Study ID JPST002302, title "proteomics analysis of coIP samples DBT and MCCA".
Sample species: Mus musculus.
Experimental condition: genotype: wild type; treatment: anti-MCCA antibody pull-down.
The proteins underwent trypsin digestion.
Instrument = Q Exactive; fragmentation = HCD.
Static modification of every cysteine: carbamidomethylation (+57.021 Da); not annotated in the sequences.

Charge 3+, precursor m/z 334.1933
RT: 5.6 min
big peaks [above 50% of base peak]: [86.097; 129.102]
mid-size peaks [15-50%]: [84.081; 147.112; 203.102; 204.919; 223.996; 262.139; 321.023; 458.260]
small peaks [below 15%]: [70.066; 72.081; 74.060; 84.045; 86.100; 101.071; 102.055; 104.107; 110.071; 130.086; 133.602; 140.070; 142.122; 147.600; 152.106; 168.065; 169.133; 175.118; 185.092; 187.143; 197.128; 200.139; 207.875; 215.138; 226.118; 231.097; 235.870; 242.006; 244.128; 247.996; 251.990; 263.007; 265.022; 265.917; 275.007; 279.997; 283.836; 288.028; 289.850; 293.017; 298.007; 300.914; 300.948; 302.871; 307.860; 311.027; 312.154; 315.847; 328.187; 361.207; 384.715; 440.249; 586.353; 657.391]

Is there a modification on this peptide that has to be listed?
Modifications to report: none.

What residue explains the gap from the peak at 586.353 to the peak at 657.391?
For a gap of 71.038, the match is alanine (A), with residue mass 71.037.

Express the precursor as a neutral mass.
999.558 Da, which is the difference m/z − 1.00728 multiplied by 3.

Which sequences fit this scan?
LTEAKPVDK
ID confidence: very high
Next best: nothing close

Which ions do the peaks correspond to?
[(147.112, "y1"), (74.060, "y1^2"), (262.139, "y2"), (361.207, "y3"), (458.260, "y4"), (586.353, "y5"), (657.391, "y6"), (215.138, "b2"), (129.102, "y1-H2O"), (130.086, "y1-NH3"), (244.128, "y2-H2O"), (440.249, "y4-H2O"), (384.715, "y7-H2O^2"), (197.128, "b2-H2O"), (187.143, "a2"), (328.187, "p-H2O^3"), (200.139, "internal AK"), (203.102, "internal TE-CO"), (231.097, "internal TE"), (312.154, "internal PVD"), (70.066, "imm(P)"), (72.081, "imm(V)"), (84.045, "imm(E-H2O)"), (84.081, "imm(K-NH3)"), (86.097, "imm(L/I)"), (102.055, "imm(E)")]

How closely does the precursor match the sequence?
Compared with the calculated m/z (334.1940), the error amounts to -2.0 ppm.

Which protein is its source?
Large ribosomal subunit protein bL12m (Mrpl12, Q9DB15), residues 137 to 145.